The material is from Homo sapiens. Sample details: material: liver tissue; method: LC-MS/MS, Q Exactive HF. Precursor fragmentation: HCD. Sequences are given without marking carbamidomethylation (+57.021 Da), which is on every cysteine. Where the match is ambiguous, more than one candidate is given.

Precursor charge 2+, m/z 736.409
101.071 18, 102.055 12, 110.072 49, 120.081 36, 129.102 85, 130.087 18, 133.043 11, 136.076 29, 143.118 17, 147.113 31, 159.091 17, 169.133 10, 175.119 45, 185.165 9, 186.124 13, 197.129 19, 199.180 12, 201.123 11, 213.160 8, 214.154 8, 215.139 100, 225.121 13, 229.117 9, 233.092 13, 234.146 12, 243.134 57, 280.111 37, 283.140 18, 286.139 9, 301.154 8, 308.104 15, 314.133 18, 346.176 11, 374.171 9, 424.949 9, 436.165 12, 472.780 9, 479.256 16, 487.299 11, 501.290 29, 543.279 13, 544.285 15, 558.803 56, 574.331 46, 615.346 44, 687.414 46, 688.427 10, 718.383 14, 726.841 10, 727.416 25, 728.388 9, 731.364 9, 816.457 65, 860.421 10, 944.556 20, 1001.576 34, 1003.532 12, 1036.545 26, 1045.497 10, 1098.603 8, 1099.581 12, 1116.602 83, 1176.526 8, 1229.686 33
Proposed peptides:
  EILN(+0.98)GKEISAQIR (0.99)
Modified residues: deamidation on N4
Elemental formula: C63H110N18O22
Monoisotopic mass: 1470.8042 Da
Protein match: C-1-tetrahydrofolate synthase, cytoplasmic (MTHFD1, P11586)
Residues: 5-17
Residues whose order the peaks leave open: E1-I2, A10-I12
Peak annotations:
215.139,a2
1116.602,y10
816.457,y7
243.134,b2
558.803,y10++
687.414,y6
574.331,y5
175.119,y1
615.346,y11++
1001.576,y9
1229.686,y11
501.290,y9++
944.556,y8
101.071,Imm-Q
186.124,internal GK
225.121,b2-H2O
102.055,a1
1099.581,y10-NH3
201.123,internal IS
487.299,y4
229.117,internal LN(+0.98)
286.139,internal LN(+0.98)G
472.780,y8++